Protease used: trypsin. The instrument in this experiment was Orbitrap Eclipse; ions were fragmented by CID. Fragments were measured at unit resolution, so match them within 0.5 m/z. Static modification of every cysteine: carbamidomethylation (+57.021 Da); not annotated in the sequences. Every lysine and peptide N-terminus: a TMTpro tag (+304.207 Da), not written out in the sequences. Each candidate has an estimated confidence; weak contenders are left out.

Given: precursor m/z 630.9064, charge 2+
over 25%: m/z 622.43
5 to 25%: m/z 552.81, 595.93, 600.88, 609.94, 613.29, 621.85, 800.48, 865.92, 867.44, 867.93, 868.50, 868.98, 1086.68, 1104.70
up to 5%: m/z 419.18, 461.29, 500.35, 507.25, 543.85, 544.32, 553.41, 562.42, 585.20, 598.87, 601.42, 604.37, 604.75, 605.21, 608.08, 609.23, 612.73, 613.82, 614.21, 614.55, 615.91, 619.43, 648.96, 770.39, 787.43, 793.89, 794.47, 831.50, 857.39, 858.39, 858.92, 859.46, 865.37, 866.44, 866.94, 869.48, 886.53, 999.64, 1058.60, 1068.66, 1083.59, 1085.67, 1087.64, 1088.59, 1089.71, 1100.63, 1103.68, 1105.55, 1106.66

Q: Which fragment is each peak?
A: 461.29 is b1 | 621.85 is precursor-H2O 2+ | 800.48 is y7 | 868.50 is b5-H2O | 999.64 is b6 | 1086.68 is b7 | 1087.64 is b7 isotope

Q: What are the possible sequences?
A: RVVQVLSR
Confidence: 0.90